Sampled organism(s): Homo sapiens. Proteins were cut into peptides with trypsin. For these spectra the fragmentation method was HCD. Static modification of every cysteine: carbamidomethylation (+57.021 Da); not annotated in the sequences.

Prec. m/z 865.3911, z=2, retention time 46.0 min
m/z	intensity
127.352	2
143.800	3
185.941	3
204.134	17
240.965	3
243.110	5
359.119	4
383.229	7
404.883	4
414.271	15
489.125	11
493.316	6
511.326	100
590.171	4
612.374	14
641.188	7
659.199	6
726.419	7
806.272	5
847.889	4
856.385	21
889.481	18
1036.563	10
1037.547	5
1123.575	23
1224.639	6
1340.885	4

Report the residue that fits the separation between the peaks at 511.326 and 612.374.
Gap of 101.048 observed, consistent with residue mass 101.048 for threonine (T).

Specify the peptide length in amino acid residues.
The peptide is 15 residues long.

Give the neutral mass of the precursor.
From (m/z − 1.00728) × 2 we get 1728.768 Da.

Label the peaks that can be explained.
204.134 → y2+
359.119 → b3+
414.271 → y4+
489.125 → b4-NH3+
511.326 → y5+
590.171 → b5-NH3+
612.374 → y6+
726.419 → y7+
856.385 → prec-H2O++
889.481 → y8+
1036.563 → y9+
1123.575 → y10+
1224.639 → y11+

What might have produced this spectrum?
QDDM(ox)TSFYNTPPLGK (0.99)

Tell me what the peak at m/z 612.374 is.
The peak at m/z 612.374 is assigned to y6+, which represents the last 6 residues (TPPLGK), charge 1+.

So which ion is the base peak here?
The peak at m/z 511.326 is the ion y5+, which here means the last 5 residues (PPLGK), charge 1+.